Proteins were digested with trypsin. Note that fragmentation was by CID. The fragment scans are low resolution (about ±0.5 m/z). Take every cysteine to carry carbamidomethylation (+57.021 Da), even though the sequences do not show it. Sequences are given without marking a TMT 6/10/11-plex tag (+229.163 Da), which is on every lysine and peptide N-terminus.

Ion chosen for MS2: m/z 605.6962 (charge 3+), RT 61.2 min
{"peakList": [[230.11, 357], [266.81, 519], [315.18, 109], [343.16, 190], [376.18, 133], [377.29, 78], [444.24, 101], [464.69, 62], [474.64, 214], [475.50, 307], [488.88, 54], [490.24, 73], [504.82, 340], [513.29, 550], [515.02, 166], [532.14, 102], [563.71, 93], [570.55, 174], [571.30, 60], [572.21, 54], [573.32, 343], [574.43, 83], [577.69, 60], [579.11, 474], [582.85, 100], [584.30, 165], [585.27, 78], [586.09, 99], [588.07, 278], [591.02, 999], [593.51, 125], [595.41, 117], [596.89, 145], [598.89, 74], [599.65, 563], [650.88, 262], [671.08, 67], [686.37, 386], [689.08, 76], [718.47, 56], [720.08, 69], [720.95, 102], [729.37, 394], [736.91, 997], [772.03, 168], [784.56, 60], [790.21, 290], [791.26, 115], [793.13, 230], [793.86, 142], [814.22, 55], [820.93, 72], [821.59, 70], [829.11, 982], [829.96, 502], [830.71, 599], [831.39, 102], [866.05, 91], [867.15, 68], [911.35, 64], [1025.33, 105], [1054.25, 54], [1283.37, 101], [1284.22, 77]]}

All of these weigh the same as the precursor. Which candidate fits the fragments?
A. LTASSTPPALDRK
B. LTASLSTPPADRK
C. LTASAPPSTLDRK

A, LTASSTPPALDRK. Matched b and y ions: 18 for A, 12 for B and 14 for C.

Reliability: 0.99
Annotation: 266.81 = y2(2+), 315.18 = a1 or y3-H2O(2+), 343.16 = b1, 376.18 = y1, 444.24 = b7(2+) or b2, 464.69 = y6(2+), 513.29 = y7(2+), 515.02 = b3, 532.14 = y2, 563.71 = y8(2+), 599.65 = parent-H2O(3+), 650.88 = y10(2+), 671.08 = b5-H2O, 686.37 = y11(2+), 689.08 = b5, 720.08 = b12(2+), 736.91 = y12(2+), 790.21 = b6, 791.26 = b6 isotope, 814.22 = y5-NH3, 831.39 = y5, 911.35 = y6-NH3, 1025.33 = y7, 1283.37 = b11, 1284.22 = b11 isotope